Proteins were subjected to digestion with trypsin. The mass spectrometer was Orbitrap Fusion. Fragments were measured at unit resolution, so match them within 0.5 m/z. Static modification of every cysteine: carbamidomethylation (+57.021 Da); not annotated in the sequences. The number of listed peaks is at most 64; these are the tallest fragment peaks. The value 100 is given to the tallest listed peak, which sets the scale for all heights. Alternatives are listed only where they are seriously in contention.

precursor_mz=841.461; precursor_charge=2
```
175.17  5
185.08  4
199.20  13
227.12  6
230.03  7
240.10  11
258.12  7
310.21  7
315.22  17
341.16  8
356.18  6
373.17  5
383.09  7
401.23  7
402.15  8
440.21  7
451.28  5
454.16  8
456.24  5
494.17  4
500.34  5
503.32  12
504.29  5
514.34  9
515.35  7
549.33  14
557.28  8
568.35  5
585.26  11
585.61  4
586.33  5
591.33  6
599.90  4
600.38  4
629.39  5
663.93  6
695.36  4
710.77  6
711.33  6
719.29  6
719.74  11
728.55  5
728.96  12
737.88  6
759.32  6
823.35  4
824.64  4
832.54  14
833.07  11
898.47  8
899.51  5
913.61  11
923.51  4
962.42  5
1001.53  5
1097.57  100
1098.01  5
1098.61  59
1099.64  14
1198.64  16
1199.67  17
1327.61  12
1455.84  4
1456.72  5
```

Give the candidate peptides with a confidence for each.
LIEQTPSPVVDEAKR - near certain, 99%

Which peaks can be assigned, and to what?
175.17 [y1] | 503.32 [y4] | 913.61 [y8] | 1097.57 [y10] | 549.33 [y10++] | 1198.64 [y11] | 599.90 [y11++] | 663.93 [y12++] | 1455.84 [y13] | 728.55 [y13++] | 227.12 [b2] | 356.18 [b3] | 585.26 [b5] | 568.35 [b5-NH3] | 199.20 [a2] | 456.24 [a4] | 557.28 [a5] | 832.54 [p-H2O++] | 504.29 [y4 M+1]

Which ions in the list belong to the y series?
y1, y4, y8, y10, y11, y12 and y13.

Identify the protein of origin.
Carbamoyl-phosphate synthase L chain ATP-binding (Nmar_0273, A9A341), residues 238 to 252.